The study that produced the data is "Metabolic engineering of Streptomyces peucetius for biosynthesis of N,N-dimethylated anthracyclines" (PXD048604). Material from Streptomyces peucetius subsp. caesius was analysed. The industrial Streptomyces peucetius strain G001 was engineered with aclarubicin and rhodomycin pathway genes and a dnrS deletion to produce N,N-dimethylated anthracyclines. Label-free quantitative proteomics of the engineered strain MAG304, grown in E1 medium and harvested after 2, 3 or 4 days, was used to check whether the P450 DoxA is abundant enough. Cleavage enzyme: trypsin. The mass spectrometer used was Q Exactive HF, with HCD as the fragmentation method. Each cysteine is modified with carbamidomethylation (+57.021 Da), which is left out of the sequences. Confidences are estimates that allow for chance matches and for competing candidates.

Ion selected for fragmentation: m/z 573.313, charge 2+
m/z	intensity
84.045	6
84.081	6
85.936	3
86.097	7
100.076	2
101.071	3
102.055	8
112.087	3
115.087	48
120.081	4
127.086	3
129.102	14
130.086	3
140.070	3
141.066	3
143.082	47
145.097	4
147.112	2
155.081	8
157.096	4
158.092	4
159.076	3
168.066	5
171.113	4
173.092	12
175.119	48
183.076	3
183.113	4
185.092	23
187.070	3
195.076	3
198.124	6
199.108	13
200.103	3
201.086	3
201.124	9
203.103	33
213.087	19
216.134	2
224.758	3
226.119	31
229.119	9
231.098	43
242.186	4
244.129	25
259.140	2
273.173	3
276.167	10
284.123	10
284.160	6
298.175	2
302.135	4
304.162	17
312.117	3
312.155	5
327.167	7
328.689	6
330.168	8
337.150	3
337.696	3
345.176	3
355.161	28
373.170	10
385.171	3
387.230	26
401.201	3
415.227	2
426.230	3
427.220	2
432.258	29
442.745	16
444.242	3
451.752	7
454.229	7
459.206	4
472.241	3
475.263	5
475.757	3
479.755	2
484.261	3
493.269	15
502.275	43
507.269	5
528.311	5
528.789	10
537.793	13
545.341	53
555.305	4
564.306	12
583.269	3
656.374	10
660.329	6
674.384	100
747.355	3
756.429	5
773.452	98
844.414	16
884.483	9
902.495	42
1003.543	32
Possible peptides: {"AATEVELKER": "confident"}
Molecular formula: C48H84N14O18
Calculated monoisotopic mass: 1144.6088 Da
Intensity explained: 82%
Protein's organism: Streptomyces peucetius
Annotated peaks:
ion	m/z
y5	674.38
y6	773.45
y4	545.34
a2	115.09
y1	175.12
b2	143.08
internal-TE	231.10
y8++	502.28
y7	902.50
internal-TE-CO	203.10
y8	1003.54
b3-H2O	226.12
y3	432.26
b4-H2O	355.16
y6++	387.23
b3	244.13
internal-TE-H2O	213.09
y2	304.16
y7-H2O++	442.75
y8-H2O++	493.27
y9++	537.79
internal-AT	173.09
parent-H2O++	564.31
b4	373.17
y9-H2O++	528.79
y5-H2O	656.37
internal-ATE-H2O	284.12
y7-H2O	884.48
internal-EV-CO	201.12
internal-EV	229.12
internal-TEV	330.17
internal-AT-H2O	155.08
imm(E)	102.06
imm(L/I)	86.10
b5-H2O	454.23
y7++	451.75
y5-H2O++	328.69
imm(K-NH3)	84.08
imm(E-H2O)	84.05
y6-NH3	756.43
y4-NH3	528.31
internal-TEV-H2O	312.16
internal-ATE	302.14
internal-AT-CO	145.10
y1-NH3	158.09
internal-TEVE	459.21
internal-LK	242.19
internal-ATEV	401.20
a4	345.18
y5++	337.70
b6-H2O	583.27
imm(R-NH3)	112.09
b5	472.24
y3-NH3	415.23
a3	216.13